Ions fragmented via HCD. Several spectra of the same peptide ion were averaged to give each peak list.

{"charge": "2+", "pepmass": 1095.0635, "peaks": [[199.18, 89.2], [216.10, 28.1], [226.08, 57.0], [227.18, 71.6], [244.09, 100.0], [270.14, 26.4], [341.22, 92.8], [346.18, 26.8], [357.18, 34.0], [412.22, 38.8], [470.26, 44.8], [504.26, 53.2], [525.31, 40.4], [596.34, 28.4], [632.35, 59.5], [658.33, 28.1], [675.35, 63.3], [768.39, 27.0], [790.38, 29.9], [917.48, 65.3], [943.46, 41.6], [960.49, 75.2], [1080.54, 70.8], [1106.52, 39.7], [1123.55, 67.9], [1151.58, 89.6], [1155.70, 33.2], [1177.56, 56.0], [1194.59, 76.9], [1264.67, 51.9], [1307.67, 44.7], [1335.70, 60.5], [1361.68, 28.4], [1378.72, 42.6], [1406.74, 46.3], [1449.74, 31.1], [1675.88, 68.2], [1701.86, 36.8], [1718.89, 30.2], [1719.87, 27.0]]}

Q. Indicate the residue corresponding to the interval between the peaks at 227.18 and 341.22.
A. Subtraction gives 114.04, which matches the residue mass of asparagine (N) (114.04).

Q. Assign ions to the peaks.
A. y3 +GNR 346.18, y5 +GT 504.26, y6 +K 632.35, y9 +GLD 917.48, y10 +Y 1080.54, y11 +A 1151.58, y12 +L 1264.67, y13 +A 1335.70, y14 +A 1406.74, y17 +PTA 1675.88, b2 +II 227.18, b3 +N 341.22, a2 199.18, int(GTG) 216.10, int(PTA) 270.14, int(PTAAA) 412.22, int(PTAAAL) 525.31

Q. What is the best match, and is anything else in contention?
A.
* IINE[Carboxy]PTAAALAYGLDKGTGNR	secure

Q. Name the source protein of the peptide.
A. Chaperone protein DnaK (dnaK, P0A6Y8), residues 168 to 188.